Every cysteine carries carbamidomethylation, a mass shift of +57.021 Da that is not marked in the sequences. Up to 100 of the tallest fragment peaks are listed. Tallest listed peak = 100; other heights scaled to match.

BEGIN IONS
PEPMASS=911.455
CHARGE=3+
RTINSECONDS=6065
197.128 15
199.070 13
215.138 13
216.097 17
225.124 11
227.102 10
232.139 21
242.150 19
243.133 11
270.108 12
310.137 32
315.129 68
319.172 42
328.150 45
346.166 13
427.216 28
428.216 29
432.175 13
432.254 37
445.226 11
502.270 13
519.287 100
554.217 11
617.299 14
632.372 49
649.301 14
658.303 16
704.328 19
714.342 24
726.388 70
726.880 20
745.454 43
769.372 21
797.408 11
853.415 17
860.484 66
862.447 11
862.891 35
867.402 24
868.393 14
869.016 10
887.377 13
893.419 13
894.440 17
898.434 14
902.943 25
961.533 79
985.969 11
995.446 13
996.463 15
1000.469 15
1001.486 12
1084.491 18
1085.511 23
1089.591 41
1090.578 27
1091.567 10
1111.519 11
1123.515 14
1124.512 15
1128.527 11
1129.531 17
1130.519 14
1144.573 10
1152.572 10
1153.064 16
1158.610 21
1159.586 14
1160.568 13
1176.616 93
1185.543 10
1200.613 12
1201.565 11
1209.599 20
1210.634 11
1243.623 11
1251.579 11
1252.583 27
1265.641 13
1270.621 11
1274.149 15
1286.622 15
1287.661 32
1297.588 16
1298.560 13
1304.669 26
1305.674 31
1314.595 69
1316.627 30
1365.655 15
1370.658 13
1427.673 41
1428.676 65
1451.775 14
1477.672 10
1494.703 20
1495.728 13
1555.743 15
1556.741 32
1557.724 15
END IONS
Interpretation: NAELSVFHGETEIQSQTDLLSLSGR via the M+1 peak 90%
Theoretical neutral mass: 2730.3461 Da
Intensity explained: 54%
Backbone bonds with an ion: 17 of 24
Organism: Cricetulus griseus
Observed mass: 2731.343 Da (M+1 peak)
Residues whose order the peaks leave open: N1-E3, S5-H8, G9-E10, G24-R25
Annotated peaks:
m/z 215.138: internal EL-28
m/z 216.097: internal QS
m/z 225.124: internal EL-18
m/z 232.139: y2
m/z 242.150: internal IQ
m/z 243.133: internal EL
m/z 315.129: b3
m/z 319.172: y3
m/z 428.216: b4
m/z 432.254: y4
m/z 502.270: y5-17
m/z 519.287: y5
m/z 632.372: y6
m/z 714.342: b13^2+
m/z 745.454: y7
m/z 769.372: b14-18^2+
m/z 860.484: y8
m/z 898.434: b8
m/z 961.533: y9
m/z 1084.491: b10
m/z 1089.591: y10
m/z 1152.572: y21^2+
m/z 1153.064: y21^2+ iso1
m/z 1158.610: y11-18
m/z 1159.586: y11-17
m/z 1176.616: y11
m/z 1185.543: b11
m/z 1200.613: y22-17^2+
m/z 1270.621: b24-17^2+
m/z 1287.661: y12-17
m/z 1297.588: b12-17
m/z 1304.669: y12
m/z 1305.674: y12 iso1
m/z 1314.595: b12
m/z 1427.673: b13
m/z 1428.676: b13 iso1
m/z 1555.743: b14
m/z 1556.741: b14 iso1

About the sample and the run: The biological material was derived from Cricetulus griseus. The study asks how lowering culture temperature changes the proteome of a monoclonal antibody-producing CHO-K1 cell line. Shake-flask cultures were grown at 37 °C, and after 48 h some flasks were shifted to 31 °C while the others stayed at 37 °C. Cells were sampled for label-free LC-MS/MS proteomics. Conditions of this sample: strain: CHO-K1 (monoclonal antibody producing); material: cells; medium: SFM-II; treatment: temperature shift to 31 °C. The sample was digested using trypsin. For these measurements the instrument was Orbitrap Eclipse and fragmentation was done by HCD.